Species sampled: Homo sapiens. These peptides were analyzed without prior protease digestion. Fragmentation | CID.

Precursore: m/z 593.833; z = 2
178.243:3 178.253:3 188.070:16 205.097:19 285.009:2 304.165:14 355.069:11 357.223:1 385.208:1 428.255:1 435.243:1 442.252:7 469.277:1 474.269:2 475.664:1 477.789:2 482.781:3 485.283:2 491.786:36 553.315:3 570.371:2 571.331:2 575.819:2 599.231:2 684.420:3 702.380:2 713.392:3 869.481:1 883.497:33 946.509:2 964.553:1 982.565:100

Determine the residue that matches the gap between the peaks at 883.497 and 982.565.
The gap is 99.068, which matches valine (V), residue mass 99.068.

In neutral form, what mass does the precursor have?
From (m/z − 1.00728) × 2 we get 1185.651 Da.

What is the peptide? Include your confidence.
RSIQLDGLVW 99%

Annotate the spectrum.
y(1)	205.097
y(2)	304.165
b(3)	357.223
internal-DGLV	385.208
b(8)(2+)	442.252
y(4)	474.269
b(9)-H2O(2+)	482.781
b(4)	485.283
b(9)(2+)	491.786
y(6)	702.380
b(6)	713.392
b(8)	883.497
b(9)-H2O	964.553
b(9)	982.565

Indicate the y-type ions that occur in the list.
y1, y2, y4 and y6.

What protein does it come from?
Elongation factor 1-delta (EEF1D, P29692), residues 219 to 228.

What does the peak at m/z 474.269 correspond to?
What appears at m/z 474.269 is y(4), namely the last 4 residues (GLVW), charge 1+.

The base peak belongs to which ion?
You are looking at b(9) at m/z 982.565, which corresponds to the first 9 residues (RSIQLDGLV), charge 1+.